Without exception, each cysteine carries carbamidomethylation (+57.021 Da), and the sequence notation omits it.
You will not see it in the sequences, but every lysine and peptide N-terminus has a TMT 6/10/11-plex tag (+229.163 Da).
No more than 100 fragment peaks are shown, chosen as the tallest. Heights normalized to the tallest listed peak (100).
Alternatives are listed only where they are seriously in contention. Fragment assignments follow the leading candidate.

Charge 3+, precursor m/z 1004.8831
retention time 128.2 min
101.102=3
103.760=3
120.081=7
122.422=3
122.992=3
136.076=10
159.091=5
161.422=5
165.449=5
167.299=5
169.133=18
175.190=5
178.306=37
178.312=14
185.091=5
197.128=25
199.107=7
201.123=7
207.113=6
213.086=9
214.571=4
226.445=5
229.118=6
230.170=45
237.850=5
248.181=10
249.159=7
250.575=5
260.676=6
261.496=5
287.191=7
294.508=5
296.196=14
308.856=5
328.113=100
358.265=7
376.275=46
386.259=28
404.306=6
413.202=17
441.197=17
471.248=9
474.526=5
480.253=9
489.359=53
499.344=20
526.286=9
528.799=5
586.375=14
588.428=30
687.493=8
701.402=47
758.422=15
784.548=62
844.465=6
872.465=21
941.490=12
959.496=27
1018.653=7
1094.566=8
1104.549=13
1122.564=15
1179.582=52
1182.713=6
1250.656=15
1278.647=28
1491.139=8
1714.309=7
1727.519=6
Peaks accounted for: {"F immonium": 120.081, "Y immonium": 136.076, "int VP-CO": 169.133, "int PD-CO": 185.091, "int VP": 197.128, "int IS": 201.123, "int PD": 213.086, "int DL": 229.118, "intact tag": 230.170, "b1": 287.191, "int PVV": 296.196, "int PDD": 328.113, "a2": 358.265, "y1": 376.275, "b2": 386.259, "int PDDL": 441.197, "y2": 489.359, "b3": 499.344, "b4": 586.375, "y3": 588.428, "y4": 687.493, "b5": 701.402, "b6": 758.422, "y5": 784.548, "b7": 872.465, "b8-H2O": 941.490, "b8": 959.496, "y7": 1018.653, "a9": 1094.566, "b9-H2O": 1104.549, "b9": 1122.564, "b10": 1179.582, "a11": 1250.656, "b11": 1278.647}
Best candidate: GVISDGNSYGVPDDLLYSFPVVIK
Confidence: 99%
Lower-ranked matches: n/a
PTMs: only the fixed ones
Elemental formula: C134[13C]8H220N28[15N]2O41
Share of listed intensity explained: 76%
Cleavages seen: 17 of 23
Protein match: Malate dehydrogenase, cytoplasmic (Mdh1, P14152)
Residues the ladder does not order: P12-Y17, S18-F19

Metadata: Sample: Mus musculus. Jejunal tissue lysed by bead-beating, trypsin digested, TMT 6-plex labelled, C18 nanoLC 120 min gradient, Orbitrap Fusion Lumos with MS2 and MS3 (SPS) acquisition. Sample conditions: material: jejunal tissue. The peptides result from digestion with trypsin. How were the spectra acquired? On Orbitrap Fusion Lumos, using HCD.